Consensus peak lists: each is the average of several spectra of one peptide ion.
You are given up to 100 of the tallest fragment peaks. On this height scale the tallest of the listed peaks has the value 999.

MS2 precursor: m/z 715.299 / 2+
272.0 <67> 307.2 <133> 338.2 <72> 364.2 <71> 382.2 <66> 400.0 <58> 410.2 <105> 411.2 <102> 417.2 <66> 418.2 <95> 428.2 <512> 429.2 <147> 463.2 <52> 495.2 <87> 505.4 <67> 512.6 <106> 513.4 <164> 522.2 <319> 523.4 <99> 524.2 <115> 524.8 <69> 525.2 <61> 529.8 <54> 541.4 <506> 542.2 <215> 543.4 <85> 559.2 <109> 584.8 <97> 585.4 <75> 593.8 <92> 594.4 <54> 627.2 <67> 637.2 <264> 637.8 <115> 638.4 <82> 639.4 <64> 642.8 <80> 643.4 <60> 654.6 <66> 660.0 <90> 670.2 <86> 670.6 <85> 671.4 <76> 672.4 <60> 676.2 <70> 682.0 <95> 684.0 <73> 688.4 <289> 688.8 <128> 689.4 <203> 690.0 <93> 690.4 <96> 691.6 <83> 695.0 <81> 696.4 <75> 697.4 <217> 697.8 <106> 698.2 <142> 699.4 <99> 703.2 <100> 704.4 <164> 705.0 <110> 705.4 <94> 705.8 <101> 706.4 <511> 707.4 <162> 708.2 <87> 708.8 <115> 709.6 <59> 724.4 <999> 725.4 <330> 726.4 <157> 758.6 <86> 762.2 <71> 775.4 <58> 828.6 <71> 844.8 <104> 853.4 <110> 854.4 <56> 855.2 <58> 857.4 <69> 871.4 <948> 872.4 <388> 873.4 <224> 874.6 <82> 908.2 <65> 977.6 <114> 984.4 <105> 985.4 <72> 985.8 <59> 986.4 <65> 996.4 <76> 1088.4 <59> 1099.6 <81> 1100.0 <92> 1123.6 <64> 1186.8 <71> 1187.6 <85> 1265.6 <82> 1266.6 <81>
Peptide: ENSDLFSDSQC[Carbamidomethyl]K
Posterior probability: 99%
Runners-up: -
Cleavages seen: 8 of 11 | Source protein: Zinc finger protein 346 (znf346, A2RV29) | Position in protein: 47-58 | Species: Danio rerio | Residues whose order the peaks leave open: E1-N2, S9-Q10, C11-K12
Matched peaks:
ion	m/z
y(2)	307.2
y(4)	522.2
y(5)	637.2
y(6)	724.4
y(7)	871.4
y(8)	984.4
y(9)	1099.6
y(10)^2	593.8
b(5)	559.2
b(10)	1123.6
y(3)-H2O	417.2
y(7)-H2O	853.4
b(4)-H2O	428.2
b(6)-H2O	688.4
b(7)-H2O	775.4
b(11)-H2O	1265.6
a(4) or y(3)-NH3	418.2
b(5)-H2O or y(9)-H2O^2	541.4
y(6) M+1	725.4
y(7) M+1	872.4
y(8) M+1	985.4
b(11)-H2O M+1	1266.6

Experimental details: Sample: Danio rerio. Fragmentation was carried out by CID. MS2 resolution: low (0.5 m/z tolerance).